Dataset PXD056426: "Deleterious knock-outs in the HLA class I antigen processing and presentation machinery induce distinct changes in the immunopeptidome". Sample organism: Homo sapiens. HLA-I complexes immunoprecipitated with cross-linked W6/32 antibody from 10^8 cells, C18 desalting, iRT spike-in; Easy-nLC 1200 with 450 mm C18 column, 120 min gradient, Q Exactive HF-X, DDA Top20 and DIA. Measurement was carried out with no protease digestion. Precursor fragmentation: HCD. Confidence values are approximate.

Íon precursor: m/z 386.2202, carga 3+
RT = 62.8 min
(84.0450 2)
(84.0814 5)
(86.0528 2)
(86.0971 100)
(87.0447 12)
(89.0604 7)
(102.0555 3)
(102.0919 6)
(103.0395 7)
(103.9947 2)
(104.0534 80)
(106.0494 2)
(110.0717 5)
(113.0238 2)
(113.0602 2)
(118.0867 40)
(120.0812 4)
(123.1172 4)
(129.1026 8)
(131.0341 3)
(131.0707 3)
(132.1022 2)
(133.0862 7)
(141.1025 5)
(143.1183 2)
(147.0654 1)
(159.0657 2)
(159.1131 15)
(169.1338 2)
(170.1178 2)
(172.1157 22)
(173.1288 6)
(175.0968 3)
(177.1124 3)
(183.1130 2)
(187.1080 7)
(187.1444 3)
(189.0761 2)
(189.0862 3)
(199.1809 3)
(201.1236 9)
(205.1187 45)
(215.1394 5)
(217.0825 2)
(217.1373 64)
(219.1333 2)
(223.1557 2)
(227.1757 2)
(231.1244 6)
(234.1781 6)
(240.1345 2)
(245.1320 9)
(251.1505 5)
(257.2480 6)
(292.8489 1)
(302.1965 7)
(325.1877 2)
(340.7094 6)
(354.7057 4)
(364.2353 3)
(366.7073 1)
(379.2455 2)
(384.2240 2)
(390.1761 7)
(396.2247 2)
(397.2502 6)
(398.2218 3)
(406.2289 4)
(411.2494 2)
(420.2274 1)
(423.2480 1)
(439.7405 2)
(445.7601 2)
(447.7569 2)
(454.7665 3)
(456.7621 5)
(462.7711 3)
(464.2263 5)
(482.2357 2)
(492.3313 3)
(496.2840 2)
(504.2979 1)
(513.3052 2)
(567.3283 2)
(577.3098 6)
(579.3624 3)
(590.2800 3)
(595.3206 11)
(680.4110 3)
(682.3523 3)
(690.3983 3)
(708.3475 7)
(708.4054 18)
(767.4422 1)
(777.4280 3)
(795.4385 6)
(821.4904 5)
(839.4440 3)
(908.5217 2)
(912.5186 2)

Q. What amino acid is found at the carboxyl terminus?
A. The residue is valine (V).

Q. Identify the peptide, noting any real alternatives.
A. MLSEKHLISV
Match confidence: firm, 98%

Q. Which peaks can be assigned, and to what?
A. 118.0867 [y1] | 205.1187 [y2] | 912.5186 [y8] | 456.7621 [y8^2+] | 513.3052 [y9^2+] | 245.1320 [b2] | 839.4440 [b7] | 420.2274 [b7^2+] | 187.1080 [y2-H2O] | 447.7569 [y8-H2O^2+] | 504.2979 [y9-H2O^2+] | 708.3475 [b6-H2O] | 217.1373 [a2] | 173.1288 [internal LS-CO] | 183.1130 [internal LS-H2O] | 189.0862 [internal SE-CO] | 199.1809 [internal LI-CO] | 201.1236 [internal LS] | 217.0825 [internal SE] | 223.1557 [internal HL-CO] | 227.1757 [internal LI] | 251.1505 [internal HL] | 364.2353 [internal HLI] | 379.2455 [internal KHL] | 482.2357 [internal SEKH] | 492.3313 [internal KHLI] | 84.0450 [Imm-E-H2O] | 84.0814 [Imm-K-NH3] | 86.0971 [Imm-L/I] | 102.0555 [Imm-E] | 104.0534 [Imm-M] | 110.0717 [Imm-H]

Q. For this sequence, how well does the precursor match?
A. Taking 386.2180 as the calculated m/z, the error equals +5.7 ppm.